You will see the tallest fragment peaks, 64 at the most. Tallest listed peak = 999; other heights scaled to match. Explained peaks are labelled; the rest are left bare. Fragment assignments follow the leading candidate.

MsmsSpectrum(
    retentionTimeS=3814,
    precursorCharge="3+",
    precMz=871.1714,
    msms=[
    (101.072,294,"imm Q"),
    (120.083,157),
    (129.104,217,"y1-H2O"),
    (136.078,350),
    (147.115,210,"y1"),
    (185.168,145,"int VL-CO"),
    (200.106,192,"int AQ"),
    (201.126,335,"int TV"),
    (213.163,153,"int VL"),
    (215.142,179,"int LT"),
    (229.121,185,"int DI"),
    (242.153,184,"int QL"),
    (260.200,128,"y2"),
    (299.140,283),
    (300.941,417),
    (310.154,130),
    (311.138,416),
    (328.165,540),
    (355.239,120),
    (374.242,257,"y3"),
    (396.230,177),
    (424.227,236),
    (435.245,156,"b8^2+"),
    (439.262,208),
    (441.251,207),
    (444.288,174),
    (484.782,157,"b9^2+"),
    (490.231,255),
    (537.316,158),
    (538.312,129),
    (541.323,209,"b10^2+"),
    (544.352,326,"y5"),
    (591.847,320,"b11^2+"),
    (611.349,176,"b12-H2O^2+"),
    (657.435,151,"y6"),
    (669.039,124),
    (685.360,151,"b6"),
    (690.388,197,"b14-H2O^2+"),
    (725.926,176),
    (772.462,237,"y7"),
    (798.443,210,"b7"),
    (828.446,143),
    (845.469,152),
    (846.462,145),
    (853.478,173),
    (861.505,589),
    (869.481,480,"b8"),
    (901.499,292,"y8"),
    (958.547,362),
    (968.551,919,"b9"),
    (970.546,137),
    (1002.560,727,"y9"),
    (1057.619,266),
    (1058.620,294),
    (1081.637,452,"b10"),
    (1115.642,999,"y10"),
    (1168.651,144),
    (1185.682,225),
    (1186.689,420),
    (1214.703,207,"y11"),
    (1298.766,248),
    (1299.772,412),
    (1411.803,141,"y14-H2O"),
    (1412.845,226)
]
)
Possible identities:
1) KAQLEDIAVLTGGTVITEDLGLNLK (99%)
Modified residues: none
Elemental formula: C115H199N29O39
Theoretical neutral mass: 2610.4480 Da
Error: +17.0 ppm
Bond coverage: 16 of 24
Neutral mass: 2610.492 Da
Stretches of unproven order: K1-D6, G12-T14, G21-L22

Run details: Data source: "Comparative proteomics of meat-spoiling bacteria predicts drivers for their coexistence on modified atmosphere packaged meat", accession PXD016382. The sample: material: bacterial cells; medium: meat simulation medium; time: exponential growth phase. The proteins were cleaved with trypsin. The mass spectrometer used was Q Exactive HF-X, with HCD as the fragmentation method.